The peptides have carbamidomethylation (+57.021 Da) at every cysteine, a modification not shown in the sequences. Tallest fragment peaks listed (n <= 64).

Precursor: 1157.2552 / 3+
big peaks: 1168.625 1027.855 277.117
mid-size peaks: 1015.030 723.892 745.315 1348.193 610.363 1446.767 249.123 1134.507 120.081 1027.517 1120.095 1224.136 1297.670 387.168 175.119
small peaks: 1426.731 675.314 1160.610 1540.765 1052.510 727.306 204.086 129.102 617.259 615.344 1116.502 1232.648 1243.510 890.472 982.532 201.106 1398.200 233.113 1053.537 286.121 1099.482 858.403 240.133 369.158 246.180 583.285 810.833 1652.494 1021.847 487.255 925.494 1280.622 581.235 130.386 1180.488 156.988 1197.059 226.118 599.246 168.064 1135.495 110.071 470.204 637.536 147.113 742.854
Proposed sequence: FELPMGTTEQPPLPQQTQPPAKQSNNPPLQR [0.90]
Chemical formula: C152H241N43O48S
Monoisotopic mass: 3468.7460 Da
Matched intensity: 62%
Measured neutral mass: 3468.744 Da
Stretches of unproven order: F1-E2, T7-E9, P12-L13, P14-Q18, P19-K22, S24-N26, P27-Q30
Interpreted peaks: 1168.625 y21++ | 277.117 b2 | 1015.030 y18++ | 723.892 y13++ | 610.363 y5 | 1446.767 y13 | 249.123 a2 | 1134.507 b10 | 120.081 immonium F | 1027.517 y28+++ | 1120.095 y20++ | 1224.136 y22-NH3++ | 387.168 internal PMGT | 175.119 y1 | 1426.731 y26++ | 675.314 b6 | 1540.765 y28++ | 617.259 internal PMGTTE | 1116.502 b10-H2O | 1232.648 y22++ | 1398.200 y25++ | 1053.537 y9 | 286.121 internal PMG | 487.255 b4 | 925.494 y8 | 226.118 internal QP

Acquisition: The sample is from Homo sapiens. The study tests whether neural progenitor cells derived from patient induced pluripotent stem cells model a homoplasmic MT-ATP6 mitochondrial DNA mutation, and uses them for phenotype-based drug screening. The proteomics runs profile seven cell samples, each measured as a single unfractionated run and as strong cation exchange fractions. Recorded for this sample: method: strong cation exchange fractionation; extract: strong cation exchange peptide fraction; fraction: SCX fraction 5. Cleavage enzyme: trypsin. The data were collected using HCD fragmentation.